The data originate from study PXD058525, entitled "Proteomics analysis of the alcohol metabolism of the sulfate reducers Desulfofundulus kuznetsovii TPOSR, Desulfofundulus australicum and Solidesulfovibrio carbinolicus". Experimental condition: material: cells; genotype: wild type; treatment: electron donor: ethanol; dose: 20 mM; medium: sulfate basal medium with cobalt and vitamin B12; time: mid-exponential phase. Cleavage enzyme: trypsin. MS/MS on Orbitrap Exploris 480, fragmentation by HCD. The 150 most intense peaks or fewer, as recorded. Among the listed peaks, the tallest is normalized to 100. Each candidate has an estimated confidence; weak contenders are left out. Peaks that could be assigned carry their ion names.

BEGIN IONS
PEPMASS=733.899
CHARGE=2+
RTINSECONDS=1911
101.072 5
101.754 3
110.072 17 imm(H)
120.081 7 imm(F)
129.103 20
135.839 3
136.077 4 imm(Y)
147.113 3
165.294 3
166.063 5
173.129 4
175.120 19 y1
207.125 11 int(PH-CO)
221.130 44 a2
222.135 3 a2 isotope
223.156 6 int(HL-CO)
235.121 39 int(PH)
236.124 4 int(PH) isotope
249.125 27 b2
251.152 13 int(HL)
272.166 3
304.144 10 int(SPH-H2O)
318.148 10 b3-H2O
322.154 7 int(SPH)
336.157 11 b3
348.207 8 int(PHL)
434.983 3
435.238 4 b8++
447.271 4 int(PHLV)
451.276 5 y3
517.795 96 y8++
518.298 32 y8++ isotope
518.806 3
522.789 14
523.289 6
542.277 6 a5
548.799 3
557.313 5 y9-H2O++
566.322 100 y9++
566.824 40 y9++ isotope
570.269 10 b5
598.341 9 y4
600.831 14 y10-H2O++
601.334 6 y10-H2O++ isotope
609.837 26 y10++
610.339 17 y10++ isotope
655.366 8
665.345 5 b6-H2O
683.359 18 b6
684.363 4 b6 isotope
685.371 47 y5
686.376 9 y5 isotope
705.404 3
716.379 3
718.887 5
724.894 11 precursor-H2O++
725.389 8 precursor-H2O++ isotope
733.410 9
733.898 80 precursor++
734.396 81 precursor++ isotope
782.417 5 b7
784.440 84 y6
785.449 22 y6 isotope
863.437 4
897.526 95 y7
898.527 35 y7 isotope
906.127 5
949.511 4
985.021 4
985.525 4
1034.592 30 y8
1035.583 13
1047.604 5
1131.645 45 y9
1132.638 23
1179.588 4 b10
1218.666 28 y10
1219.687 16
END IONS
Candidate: TFSPHLVSFYLR - 0.99
Modifications: none | Formula: C71H103N17O17 | Theoretical neutral mass: 1465.7718 Da | Intensity explained: 87% | Measured neutral mass: 1465.783 Da | Stretches of unproven order: T1-F2